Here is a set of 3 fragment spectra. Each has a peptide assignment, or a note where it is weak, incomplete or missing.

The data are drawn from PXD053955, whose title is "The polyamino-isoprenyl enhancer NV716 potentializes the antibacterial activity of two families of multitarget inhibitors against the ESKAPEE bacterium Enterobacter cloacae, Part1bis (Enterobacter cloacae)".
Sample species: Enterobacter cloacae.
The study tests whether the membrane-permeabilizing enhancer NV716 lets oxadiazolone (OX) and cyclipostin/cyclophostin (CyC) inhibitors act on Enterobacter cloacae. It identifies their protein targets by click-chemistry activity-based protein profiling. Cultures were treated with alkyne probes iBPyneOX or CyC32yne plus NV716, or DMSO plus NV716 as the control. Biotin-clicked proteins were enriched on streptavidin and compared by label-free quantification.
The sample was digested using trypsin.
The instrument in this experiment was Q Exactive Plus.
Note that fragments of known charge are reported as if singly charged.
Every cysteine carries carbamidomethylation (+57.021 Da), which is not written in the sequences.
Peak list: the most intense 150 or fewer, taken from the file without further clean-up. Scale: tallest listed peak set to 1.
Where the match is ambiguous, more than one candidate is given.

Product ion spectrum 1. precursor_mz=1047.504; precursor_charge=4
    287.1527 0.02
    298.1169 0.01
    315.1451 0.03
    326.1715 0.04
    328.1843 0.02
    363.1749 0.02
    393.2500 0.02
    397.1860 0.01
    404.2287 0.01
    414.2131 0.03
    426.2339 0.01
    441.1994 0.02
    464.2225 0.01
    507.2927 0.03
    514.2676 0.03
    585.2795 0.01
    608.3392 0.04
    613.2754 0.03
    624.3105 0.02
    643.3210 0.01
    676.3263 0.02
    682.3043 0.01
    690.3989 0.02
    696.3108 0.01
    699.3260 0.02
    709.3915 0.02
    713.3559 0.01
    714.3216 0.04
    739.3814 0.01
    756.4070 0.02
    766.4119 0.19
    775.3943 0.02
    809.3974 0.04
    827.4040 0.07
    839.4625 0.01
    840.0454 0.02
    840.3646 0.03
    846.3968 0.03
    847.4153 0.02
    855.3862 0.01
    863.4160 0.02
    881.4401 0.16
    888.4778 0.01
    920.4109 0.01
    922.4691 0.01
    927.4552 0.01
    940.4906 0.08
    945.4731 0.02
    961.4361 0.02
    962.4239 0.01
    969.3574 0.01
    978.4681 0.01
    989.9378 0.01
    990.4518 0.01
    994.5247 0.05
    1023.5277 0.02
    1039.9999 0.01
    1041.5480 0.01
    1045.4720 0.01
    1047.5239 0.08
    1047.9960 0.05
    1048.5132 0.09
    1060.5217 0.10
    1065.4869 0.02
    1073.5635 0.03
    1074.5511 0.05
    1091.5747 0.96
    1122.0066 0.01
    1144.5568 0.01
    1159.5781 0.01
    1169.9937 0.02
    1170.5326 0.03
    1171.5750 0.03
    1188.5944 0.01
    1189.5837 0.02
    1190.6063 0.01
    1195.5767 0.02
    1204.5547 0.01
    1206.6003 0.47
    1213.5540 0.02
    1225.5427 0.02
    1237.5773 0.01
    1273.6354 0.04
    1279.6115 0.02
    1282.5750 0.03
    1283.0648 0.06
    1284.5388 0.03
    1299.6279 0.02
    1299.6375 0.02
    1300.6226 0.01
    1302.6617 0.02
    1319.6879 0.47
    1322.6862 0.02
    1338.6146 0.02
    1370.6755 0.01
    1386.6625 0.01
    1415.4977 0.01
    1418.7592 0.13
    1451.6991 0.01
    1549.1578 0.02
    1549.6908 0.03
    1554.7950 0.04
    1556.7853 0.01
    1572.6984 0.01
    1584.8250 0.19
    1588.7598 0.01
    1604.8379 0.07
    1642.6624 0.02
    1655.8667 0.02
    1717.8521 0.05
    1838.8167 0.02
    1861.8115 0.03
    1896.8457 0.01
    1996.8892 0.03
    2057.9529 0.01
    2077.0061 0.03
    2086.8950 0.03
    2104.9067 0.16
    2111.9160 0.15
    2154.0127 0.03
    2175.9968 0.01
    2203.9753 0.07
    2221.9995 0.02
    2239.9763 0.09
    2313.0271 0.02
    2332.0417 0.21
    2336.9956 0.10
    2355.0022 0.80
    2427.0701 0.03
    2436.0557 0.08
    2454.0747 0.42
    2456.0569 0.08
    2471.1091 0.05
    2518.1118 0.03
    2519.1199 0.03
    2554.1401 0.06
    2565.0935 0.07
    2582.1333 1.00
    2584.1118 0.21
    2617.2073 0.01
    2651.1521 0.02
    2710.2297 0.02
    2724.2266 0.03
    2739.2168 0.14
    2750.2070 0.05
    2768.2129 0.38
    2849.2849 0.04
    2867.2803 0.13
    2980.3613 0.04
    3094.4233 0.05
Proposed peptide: SYPQHTIITEESGEHEGTDQDVQWVIDPLDGTTNFVK picked at isotope +1 90%
Modified residues: none
Calculated mass: 4184.9451 Da
Residues whose order the peaks leave open: S1-Q4, G13-H15, G17-T18, F35-K37
Fragment assignments: 287.15 internal QW-CO, 315.15 internal QW, 326.17 internal IDP, 393.25 y3, 414.21 internal VQW, 441.20 internal DPLD, 464.22 internal PQHT, 507.29 y4, 514.27 internal WVID, 585.28 a5, 608.34 y5, 613.28 b5, 690.40 internal PQHTII, 696.31 b6-H2O, 709.39 y6, 714.32 b6, 766.41 y7, 809.40 b7-H2O, 827.40 b7, 846.40 b15-H2O++, 855.39 b15++, 881.44 y8, 940.49 b8, 989.94 b18-H2O++, 994.52 y9, 1023.53 b9-H2O, 1041.55 b9, 1073.56 y10-H2O, 1074.55 y10-NH3, 1091.57 y10, 1188.59 y11-H2O, 1189.58 y11-NH3, 1206.60 y11, 1237.58 y33+++, 1283.06 b23-NH3++, 1299.63 b11, 1300.62 b11 isotope, 1302.66 y12-NH3, 1319.69 y12, 1386.66 b12, 1418.76 y13, 1604.84 y14, 1838.82 b16, 1996.89 b18, 2111.92 b19, 2239.98 b20, 2337.00 b21-H2O, 2355.00 b21, 2436.06 b22-H2O, 2454.07 b22, 2554.14 a23, 2565.09 b23-NH3, 2582.13 b23, 2750.21 b24-H2O, 2768.21 b24, 2849.28 b25-H2O, 2867.28 b25, 2980.36 b26

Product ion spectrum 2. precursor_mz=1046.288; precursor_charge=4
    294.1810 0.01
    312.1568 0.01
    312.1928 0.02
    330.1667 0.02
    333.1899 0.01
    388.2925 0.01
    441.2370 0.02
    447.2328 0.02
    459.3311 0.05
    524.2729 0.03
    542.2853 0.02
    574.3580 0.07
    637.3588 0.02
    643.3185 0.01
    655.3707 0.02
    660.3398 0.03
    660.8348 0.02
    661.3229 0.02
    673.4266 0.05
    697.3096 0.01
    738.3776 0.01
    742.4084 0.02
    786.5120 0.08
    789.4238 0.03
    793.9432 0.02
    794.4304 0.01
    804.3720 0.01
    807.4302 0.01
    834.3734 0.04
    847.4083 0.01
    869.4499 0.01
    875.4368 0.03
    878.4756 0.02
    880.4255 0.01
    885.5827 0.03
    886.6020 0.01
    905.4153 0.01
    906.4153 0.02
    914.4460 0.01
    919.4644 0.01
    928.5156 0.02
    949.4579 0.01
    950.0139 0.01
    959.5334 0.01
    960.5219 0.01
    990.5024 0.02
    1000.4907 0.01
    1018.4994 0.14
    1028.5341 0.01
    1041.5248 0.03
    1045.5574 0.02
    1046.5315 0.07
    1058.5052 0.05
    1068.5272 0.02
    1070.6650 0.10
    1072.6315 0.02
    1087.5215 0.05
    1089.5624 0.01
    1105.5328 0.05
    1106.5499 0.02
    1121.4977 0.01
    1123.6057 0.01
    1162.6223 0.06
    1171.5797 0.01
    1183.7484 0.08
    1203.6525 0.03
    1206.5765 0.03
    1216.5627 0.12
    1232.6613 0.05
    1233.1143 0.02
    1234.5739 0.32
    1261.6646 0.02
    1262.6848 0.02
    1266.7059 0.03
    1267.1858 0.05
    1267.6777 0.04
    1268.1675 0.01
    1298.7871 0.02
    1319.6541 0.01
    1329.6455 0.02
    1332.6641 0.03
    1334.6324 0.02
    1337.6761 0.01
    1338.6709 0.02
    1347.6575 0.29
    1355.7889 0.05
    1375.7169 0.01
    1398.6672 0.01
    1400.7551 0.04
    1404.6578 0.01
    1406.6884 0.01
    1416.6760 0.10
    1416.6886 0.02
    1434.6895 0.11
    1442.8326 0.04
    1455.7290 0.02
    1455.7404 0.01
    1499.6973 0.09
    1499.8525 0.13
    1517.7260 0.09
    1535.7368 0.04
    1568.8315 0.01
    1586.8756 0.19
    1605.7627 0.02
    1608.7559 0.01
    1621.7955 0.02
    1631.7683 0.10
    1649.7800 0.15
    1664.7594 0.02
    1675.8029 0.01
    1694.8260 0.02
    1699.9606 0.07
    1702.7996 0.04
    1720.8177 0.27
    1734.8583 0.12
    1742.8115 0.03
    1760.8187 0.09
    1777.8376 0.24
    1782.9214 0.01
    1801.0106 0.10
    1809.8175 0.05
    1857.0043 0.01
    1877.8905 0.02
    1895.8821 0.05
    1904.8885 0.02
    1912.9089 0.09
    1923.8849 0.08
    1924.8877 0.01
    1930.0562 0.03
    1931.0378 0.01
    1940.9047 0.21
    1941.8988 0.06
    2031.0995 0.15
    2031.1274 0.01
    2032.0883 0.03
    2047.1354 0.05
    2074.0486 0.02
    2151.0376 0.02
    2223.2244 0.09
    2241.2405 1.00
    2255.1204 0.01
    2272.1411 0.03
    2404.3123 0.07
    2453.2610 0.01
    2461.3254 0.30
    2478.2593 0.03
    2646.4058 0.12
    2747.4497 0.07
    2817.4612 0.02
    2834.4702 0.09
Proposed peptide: ISEETHHALSELSTNAGYPITETLSGSGDLGQVLVDAIKK picked at isotope +1 99%
Modified residues: none
Calculated mass: 4180.1176 Da
Residues whose order the peaks leave open: I1-E3, E4-H6, P19-I20, G28-D29, G31-Q32, I38-K40
Fragment assignments: 294.18 internal PIT-H2O, 312.16 b3-H2O, 312.19 internal PIT, 330.17 b3, 388.29 y3, 441.24 internal PITE, 459.33 y4, 542.29 internal PITET, 574.36 y5, 655.37 internal PITETL, 673.43 y6, 697.31 b6, 786.51 y7, 793.94 y16++, 834.37 b7, 880.43 b17-H2O++, 885.58 y8, 905.42 b8, 906.42 b8 isotope, 990.50 a9, 1000.49 b9-H2O, 1018.50 b9, 1070.67 y10, 1087.52 b10-H2O, 1105.53 b10, 1183.75 y11, 1206.58 a11, 1216.56 b11-H2O, 1234.57 b11, 1319.65 a12, 1329.65 b12-H2O, 1347.66 b12, 1355.79 y13, 1406.69 a13, 1416.68 b13-H2O, 1434.69 b13, 1442.83 y14, 1499.70 b29++, 1499.85 y15, 1517.73 b14-H2O, 1535.74 b14, 1586.88 y16, 1621.80 a15, 1631.77 b15-H2O, 1649.78 b15, 1699.96 y17, 1702.80 b16-H2O, 1720.82 b16, 1760.82 b17-NH3, 1777.84 b17, 1801.01 y18, 1912.91 a18, 1923.88 b18-NH3, 1924.89 b18-NH3 isotope, 1930.06 y19, 1940.90 b18, 1941.90 b18 isotope, 2031.10 y20, 2032.09 y20 isotope, 2151.04 b20, 2223.22 y22-H2O, 2241.24 y22, 2404.31 y23, 2461.33 y24, 2646.41 y26, 2747.45 y27, 2817.46 y28-NH3, 2834.47 y28

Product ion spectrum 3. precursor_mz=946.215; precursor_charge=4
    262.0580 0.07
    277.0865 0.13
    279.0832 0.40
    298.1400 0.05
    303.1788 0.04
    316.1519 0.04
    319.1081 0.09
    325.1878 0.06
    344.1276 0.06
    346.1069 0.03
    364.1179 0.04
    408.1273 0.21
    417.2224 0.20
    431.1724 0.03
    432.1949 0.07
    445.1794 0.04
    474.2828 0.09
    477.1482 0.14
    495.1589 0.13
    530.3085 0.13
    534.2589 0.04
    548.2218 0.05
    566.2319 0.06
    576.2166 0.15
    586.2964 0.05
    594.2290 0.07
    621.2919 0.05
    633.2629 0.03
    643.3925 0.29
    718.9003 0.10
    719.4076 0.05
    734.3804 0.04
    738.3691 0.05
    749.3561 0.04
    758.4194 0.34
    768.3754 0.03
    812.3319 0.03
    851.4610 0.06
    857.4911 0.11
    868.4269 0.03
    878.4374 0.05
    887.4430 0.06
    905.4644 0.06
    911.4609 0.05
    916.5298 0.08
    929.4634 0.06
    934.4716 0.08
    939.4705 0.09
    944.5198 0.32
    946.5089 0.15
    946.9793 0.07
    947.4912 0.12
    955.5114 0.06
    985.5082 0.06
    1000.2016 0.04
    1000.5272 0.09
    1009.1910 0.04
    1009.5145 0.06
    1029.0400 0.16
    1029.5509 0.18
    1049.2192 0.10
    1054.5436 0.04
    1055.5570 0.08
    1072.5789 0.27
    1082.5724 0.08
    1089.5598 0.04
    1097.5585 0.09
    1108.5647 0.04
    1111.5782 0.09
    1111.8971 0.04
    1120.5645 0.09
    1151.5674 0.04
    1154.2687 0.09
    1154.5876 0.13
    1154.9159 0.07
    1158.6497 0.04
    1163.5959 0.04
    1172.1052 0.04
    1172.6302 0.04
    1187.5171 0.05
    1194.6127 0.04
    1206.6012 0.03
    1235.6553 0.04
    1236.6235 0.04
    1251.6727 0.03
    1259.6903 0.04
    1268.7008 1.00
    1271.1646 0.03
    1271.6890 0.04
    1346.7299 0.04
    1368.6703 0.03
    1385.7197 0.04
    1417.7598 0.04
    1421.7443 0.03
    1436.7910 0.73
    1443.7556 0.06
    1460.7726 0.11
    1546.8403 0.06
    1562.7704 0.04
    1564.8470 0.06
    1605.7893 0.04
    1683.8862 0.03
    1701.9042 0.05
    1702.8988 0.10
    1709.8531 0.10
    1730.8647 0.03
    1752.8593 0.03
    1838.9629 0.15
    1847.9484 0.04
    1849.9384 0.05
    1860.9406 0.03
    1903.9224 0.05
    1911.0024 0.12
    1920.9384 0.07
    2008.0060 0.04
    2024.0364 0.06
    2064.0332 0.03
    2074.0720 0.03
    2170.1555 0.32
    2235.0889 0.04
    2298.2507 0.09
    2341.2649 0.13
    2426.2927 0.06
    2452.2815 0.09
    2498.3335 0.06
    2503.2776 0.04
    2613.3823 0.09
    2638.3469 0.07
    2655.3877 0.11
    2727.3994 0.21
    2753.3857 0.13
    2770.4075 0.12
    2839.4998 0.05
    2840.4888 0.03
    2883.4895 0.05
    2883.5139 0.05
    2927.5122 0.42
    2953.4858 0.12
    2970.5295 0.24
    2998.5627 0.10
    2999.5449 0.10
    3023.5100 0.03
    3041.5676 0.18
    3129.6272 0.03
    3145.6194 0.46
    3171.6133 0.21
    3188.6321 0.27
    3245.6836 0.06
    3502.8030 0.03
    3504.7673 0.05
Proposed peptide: MM(ox)ESVFASLDDAQK(carb)LFAHHQPAPVQSVDLLGQGR 65%; or M(ox)MESVFASLDDAQK(carb)LFAHHQPAPVQSVDLLGQGR 25%
Same sequence; the site is what is uncertain.
Fragment assignments for the first candidate: 277.09 internal M(ox)E, 279.08 b2, 298.14 internal ESV-H2O, 316.15 internal ESV, 325.19 internal PVQ, 344.13 b3-CH4SO, 346.11 internal M(ox)ES-H2O, 364.12 internal M(ox)ES, 408.13 b3, 417.22 y4, 477.15 b4-H2O, 495.16 b4, 530.31 y5, 566.23 a5, 576.22 b5-H2O, 594.23 b5, 643.39 y6, 718.90 y14++, 719.41 y14++ isotope, 758.42 y7, 812.33 b7, 851.46 y16++, 857.49 y8, 944.52 y9, 955.51 y18++, 1029.04 y19++, 1029.55 y19++ isotope, 1055.56 y10-NH3, 1072.58 y10, 1251.67 y12-NH3, 1268.70 y12, 1385.72 y25++, 1436.79 y14, 1546.84 y15-H2O, 1564.85 y15, 1683.89 y16-H2O, 1701.90 y16, 1702.90 y16 isotope, 1838.96 y17, 2170.16 y20, 2341.26 y21, 2452.28 y22-NH3, 2638.35 y24-NH3, 2655.39 y24, 2753.39 y25-NH3, 2770.41 y25, 2883.49 y26, 2953.49 y27-NH3, 2970.53 y27, 3041.57 y28, 3171.61 y29-NH3, 3188.63 y29